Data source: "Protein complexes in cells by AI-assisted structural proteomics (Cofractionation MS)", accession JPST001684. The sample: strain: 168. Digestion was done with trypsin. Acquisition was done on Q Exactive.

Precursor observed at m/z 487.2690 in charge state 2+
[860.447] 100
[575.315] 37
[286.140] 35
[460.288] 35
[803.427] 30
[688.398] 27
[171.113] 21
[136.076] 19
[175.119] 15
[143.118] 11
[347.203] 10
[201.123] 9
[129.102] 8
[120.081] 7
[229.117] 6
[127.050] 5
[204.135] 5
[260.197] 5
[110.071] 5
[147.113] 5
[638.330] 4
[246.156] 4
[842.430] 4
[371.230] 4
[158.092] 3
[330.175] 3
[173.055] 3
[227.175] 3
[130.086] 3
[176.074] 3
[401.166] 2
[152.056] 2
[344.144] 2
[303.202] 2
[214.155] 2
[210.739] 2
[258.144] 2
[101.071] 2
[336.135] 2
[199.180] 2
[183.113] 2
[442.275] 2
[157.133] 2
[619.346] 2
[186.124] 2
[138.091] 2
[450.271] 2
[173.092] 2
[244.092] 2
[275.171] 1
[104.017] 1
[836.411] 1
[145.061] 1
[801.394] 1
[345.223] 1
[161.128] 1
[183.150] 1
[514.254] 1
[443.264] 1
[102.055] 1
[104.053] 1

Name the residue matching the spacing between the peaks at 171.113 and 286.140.
Subtraction gives 115.027, which matches the residue mass of aspartate (D) (115.027).

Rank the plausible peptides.
IGDLDLTAR (0.99)

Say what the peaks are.
860.45 (y(8)); 575.32 (y(5)); 286.14 (b(3)); 460.29 (y(4)); 803.43 (y(7)); 688.40 (y(6)); 171.11 (b(2)); 175.12 (y(1)); 143.12 (a(2)); 347.20 (y(3)); 201.12 (internal DL-CO); 229.12 (internal DL); 246.16 (y(2)); 842.43 (y(8)-H2O); 158.09 (y(1)-NH3); 330.18 (y(3)-NH3); 173.06 (internal GD); 401.17 (internal GDLD); 344.14 (internal DLD); 258.14 (a(3)); 442.28 (y(4)-H2O); 173.09 (internal TA); 145.06 (internal GD-CO); 514.25 (b(5)); 443.26 (y(4)-NH3)

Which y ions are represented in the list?
y1, y2, y3, y4, y5, y6, y7 and y8.

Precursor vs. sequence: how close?
-0.6 ppm, based on a calculated m/z of 487.2693.

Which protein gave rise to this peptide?
Putative dipeptidase YkvY (ykvY, O31689), residues 271 to 279.

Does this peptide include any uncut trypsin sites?
No.